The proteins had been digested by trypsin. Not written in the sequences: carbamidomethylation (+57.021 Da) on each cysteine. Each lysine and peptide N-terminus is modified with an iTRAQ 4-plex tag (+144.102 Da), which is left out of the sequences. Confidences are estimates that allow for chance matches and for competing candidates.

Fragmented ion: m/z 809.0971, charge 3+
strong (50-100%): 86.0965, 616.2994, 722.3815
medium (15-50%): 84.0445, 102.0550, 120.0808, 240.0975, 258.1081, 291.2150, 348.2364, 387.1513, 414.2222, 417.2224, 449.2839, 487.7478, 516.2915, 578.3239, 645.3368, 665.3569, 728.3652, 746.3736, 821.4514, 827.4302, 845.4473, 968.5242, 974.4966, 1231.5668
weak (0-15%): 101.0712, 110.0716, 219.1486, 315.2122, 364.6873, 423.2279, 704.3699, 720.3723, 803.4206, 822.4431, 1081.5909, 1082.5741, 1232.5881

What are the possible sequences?
NSAVETVEQELLFVGSETGK
Match confidence: secure, 99%

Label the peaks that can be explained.
84.0445: immonium E-H2O
86.0965: immonium L/I
101.0712: immonium Q
102.0550: immonium E
120.0808: immonium F
240.0975: internal EQ-H2O
258.1081: internal EQ
291.2150: y1
348.2364: y2
387.1513: internal EQE
417.2224: b3
449.2839: y3
516.2915: b4
578.3239: y4
645.3368: b5
665.3569: y5
704.3699: y6-H2O
722.3815: y6
728.3652: b6-H2O
746.3736: b6
803.4206: precursor-NH3+++
821.4514: y7
827.4302: b7-H2O
845.4473: b7
968.5242: y8
974.4966: b8
1081.5909: y9

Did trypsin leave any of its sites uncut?
The peptide contains none.